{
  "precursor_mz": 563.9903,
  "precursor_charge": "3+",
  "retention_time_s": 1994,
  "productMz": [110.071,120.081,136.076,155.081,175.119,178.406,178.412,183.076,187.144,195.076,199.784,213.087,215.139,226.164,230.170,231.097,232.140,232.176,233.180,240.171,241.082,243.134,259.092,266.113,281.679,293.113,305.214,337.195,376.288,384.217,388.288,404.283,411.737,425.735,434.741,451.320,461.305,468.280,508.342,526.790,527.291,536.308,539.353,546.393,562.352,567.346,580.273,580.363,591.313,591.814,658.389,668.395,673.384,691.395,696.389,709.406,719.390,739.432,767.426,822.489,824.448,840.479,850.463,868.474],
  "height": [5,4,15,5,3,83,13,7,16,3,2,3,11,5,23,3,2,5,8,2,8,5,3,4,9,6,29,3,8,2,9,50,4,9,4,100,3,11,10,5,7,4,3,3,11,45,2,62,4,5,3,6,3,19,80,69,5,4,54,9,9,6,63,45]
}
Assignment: (tmtpro)-VYEATIEEK(tmtpro), almost certain, 99%
Elemental formula: C64[13C]14H126N12[15N]4O24 | Monoisotopic mass: 1688.9482 Da | Explained intensity: 72% | Backbone bonds with an ion: 8 of 8 | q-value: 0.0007 | Protein match: Probable helicase with zinc finger domain (HELZ, P42694) | Species: Homo sapiens | Observed mass: 1688.949 Da
Peak assignments: y1 451.320; y1^2 226.164; y2 580.363; y3 709.406; y4 822.489; b1 404.283; b2 567.346; b3 696.389; b4 767.426; b5 868.474; y2-H2O 562.352; y2-H2O^2 281.679; y3-H2O 691.395; b5-H2O 850.463; a1 376.288; a2 539.353; a3 668.395; a4 739.432; a5 840.479; int TI-CO 187.144; int TI 215.139; int EE-CO 231.097; int EE-H2O 241.082; int IE 243.134; int EE 259.092; int YE 293.113; Imm-Y 136.076; tag ion 305.214

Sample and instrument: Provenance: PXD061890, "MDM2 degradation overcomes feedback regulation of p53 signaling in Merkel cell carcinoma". The origin of the sample is Homo sapiens. Enzyme used for proteolysis: trypsin. Tandem mass spectra were obtained on Orbitrap Fusion Lumos by means of HCD fragmentation.